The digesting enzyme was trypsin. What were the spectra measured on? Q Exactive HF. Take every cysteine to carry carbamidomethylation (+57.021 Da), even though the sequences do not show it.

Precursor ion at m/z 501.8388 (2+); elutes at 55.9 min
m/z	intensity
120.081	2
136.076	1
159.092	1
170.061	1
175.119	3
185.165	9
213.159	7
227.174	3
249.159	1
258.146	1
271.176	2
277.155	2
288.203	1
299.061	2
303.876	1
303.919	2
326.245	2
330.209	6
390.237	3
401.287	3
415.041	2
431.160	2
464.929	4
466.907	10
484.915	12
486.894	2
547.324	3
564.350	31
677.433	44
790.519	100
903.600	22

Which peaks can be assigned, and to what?
175.119: y1 +R, 288.203: y2 +L, 401.287: y3 +L, 564.350: y4 +Y, 677.433: y5 +L, 790.519: y6 +L, 903.600: y7 +L, 213.159: b2 +VL, 326.245: b3 +L, 271.176: y2-NH3, 547.324: y4-NH3, 185.165: a2, 227.174: int(LL), 249.159: int(LY-CO), 277.155: int(LY), 390.237: int(LLY), 136.076: Imm-Y

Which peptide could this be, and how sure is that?
#1 VLLLYLLR (almost certain, 99%)

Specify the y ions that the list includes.
y1, y2, y3, y4, y5, y6 and y7.